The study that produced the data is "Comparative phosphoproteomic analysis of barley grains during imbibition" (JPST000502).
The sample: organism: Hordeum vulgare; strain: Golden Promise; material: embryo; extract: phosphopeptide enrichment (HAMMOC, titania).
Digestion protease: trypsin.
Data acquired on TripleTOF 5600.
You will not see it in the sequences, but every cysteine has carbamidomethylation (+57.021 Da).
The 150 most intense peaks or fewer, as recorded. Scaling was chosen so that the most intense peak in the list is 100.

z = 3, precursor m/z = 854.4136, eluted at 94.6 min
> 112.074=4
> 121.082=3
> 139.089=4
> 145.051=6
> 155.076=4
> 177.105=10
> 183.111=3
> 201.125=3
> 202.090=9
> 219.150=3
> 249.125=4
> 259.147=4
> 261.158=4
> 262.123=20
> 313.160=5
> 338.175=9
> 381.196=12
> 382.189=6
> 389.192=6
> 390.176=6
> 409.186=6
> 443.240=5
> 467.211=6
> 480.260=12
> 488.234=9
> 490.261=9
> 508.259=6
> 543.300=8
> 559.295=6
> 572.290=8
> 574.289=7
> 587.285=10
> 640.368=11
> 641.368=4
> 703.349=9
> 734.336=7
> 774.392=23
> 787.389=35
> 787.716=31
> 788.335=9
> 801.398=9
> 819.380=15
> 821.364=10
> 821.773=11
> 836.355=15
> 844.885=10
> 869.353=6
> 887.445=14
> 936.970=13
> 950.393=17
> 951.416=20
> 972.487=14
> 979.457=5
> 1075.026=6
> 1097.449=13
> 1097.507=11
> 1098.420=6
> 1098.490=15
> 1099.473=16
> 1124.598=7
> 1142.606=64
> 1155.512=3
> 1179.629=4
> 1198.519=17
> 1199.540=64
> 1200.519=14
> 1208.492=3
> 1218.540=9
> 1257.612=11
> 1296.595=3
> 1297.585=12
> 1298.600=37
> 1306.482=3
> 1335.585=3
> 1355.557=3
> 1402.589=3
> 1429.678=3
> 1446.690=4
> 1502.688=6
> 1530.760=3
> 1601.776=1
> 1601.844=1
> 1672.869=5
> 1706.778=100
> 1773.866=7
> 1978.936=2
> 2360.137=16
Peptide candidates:
#1 SNPDGFAVTAACIDPGTLAHVEYR [90%]
Mass error: +6.8 ppm | Share of listed intensity explained: 28% | Residues whose order the peaks leave open: S1-N2, P3-F6, T9-A10, C12-I13, P15-L18, H20-R24
Explained peaks: 587.285 -> internal-PDGFAV, 703.349 -> y5, 774.392 -> y6, 787.389 -> y22^3, 787.716 -> y22^3 13C, 801.398 -> y14^2, 887.445 -> y16^2, 936.970 -> y17^2, 972.487 -> y18^2, 1124.598 -> y10-18, 1142.606 -> y10, 1257.612 -> y11, 1402.589 -> b14-17, 1530.760 -> y13, 1601.776 -> y14, 1773.866 -> y16, 1978.936 -> b20-17, 2360.137 -> y22
Probably co-isolated: GFGFVTFESEDSVER/2 at m/z 853.39, with 409.186 -> b4, 490.261 -> y4, 508.259 -> b5, 734.336 -> y6, 821.364 -> y7, 1198.519 -> y10